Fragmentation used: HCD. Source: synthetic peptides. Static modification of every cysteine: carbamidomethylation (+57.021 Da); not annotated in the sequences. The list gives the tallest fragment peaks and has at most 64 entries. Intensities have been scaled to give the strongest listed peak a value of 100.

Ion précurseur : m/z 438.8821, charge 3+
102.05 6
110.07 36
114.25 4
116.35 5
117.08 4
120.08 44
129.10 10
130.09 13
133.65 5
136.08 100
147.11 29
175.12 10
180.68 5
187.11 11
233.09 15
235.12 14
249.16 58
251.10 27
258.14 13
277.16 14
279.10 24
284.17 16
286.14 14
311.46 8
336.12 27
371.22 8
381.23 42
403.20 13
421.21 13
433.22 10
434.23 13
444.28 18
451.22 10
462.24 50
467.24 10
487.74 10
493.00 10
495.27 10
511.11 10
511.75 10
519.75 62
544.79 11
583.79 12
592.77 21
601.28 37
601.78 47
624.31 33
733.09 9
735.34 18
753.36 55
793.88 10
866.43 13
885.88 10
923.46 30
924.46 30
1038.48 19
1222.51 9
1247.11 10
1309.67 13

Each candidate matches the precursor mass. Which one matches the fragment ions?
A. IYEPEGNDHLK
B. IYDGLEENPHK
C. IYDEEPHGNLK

B

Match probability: 99%
Peak assignments:
102.05	Imm-E
110.07	Imm-H
129.10	y1-H2O+
130.09	y1-NH3+
136.08	Imm-Y
147.11	y1+
235.12	internal PH
249.16	a2+
251.10	internal YD-CO
277.16	b2+
279.10	internal YD
284.17	y2+
286.14	internal DGL
336.12	internal YDG
381.23	y3+
462.24	y8++
495.27	y4+
519.75	y9++
592.77	y10-NH3++
601.28	y10++
601.78	y10++ isotope
624.31	y5+
735.34	y6-H2O+
753.36	y6+
866.43	y7+
923.46	y8+
924.46	y8+ isotope
1038.48	y9+